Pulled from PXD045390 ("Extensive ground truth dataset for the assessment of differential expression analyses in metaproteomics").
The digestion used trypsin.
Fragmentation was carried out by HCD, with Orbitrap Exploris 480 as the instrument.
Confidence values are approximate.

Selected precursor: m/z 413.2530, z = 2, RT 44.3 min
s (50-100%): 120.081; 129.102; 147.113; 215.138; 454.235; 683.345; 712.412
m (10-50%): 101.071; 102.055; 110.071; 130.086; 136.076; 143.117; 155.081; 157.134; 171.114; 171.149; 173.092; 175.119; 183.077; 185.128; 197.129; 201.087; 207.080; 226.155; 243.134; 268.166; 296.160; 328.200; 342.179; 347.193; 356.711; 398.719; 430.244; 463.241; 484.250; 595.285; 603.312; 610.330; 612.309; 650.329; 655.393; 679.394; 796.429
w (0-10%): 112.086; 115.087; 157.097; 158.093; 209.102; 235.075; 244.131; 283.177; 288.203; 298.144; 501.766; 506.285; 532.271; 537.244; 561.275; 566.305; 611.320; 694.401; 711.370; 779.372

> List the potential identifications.
#1 LGPKPWK (95%)

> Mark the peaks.
  129.102 y1-H2O
  130.086 y1-NH3
  143.117 a2
  147.113 y1
  171.114 b2
  268.166 b3
  283.177 int(GPK)
  328.200 y5++
  356.711 y6++
  430.244 y3
  655.393 y5
  679.394 b6
  712.412 y6

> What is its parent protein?
Glycine--tRNA ligase alpha subunit (glyQ, B5ZS33, Rhizobium leguminosarum), residues 47 to 53 (shared; other genes: 1).